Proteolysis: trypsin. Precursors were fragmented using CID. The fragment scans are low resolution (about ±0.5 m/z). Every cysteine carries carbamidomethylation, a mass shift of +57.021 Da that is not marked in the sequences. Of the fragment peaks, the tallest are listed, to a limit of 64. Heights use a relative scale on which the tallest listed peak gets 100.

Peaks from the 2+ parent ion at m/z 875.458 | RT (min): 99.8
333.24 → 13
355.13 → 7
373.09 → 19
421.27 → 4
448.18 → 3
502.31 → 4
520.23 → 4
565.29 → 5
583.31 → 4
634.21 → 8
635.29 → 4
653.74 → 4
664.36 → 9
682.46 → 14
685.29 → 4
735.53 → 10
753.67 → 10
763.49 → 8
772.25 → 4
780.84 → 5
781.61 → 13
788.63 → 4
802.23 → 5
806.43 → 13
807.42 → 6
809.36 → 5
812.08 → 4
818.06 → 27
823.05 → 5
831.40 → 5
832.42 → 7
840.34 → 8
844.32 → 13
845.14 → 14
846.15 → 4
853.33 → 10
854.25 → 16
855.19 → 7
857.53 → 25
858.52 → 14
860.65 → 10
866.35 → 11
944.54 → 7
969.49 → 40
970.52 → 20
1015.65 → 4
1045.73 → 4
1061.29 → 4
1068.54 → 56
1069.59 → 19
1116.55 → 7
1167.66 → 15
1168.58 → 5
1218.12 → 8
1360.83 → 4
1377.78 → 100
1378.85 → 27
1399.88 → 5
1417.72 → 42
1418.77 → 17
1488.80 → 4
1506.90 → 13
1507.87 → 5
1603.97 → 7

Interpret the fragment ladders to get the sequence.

The precursor at m/z 875.458, charge 2+, has a neutral mass of 1748.901 Da.

y ions in order from the C-terminus, measured from water plus a proton (19.018):
y2 333.24: +314.22 = a gap that fits K/Q + W (order open)
y3 448.18: +114.94 = D
y 634.21: +186.03 = a gap that fits W, or A + D, or E + G, or S + V (order open)
y 735.53: +101.32 = T
y 806.43: +70.90 = A
y 969.49: +163.06 = Y
y 1068.54: +99.05 = V
y 1167.66: +99.12 = V
y 1377.78: +210.12 = a gap that fits L/I + P (order open)
y 1506.90: +129.12 = E
Spacing between the final y ion and MH+: 243.01 = a gap that fits D + K/Q, or E + N, or G + W, or R + S (order open)

b ladder, starting at 1.007 for a proton, read from the N-terminus:
b 373.09: +372.08 = perhaps W + W
b 583.31: +210.22 = a gap that fits L/I + P (order open)
b 682.46: +99.15 = V
b 781.61: +99.15 = V
b 944.54: +162.93 = Y
b 1015.65: +71.11 = A
b 1116.55: +100.90 = T
b 1417.72: +301.17 = a gap that fits D + W (order open)
b 1603.97: +186.25 = W
From the final b ion to the whole peptide (MH+ minus water): 127.93 = K/Q

These steps get as far as [243.01 Da]E[210.22 Da]VVYAT[186.03 Da]DW(K/Q), leaving the gaps open.

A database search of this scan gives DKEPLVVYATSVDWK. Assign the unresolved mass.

Gap 243.01 -> DK (243.122)
Gap 210.22 -> PL (210.137)
Gap 186.03 -> SV (186.100)
Peptide mass: 1748.899 Da (calculated).

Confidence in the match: 99%
Peak identities:
333.24 y2
355.13 b3-18
373.09 b3
448.18 y3
565.29 b5-18
583.31 b5
634.21 y5
635.29 y5+i
664.36 b6-18
682.46 b6
735.53 y6
763.49 b7-18
781.61 b7
806.43 y7
807.42 y7+i
818.06 y14^2
866.35 prec-18^2
944.54 b8
969.49 y8
970.52 y8+i
1015.65 b9
1068.54 y9
1069.59 y9+i
1116.55 b10
1167.66 y10
1168.58 y10+i
1360.83 y12-17
1377.78 y12
1378.85 y12+i
1399.88 b13-18
1417.72 b13
1418.77 b13+i
1488.80 y13-18
1506.90 y13
1507.87 y13+i
1603.97 b14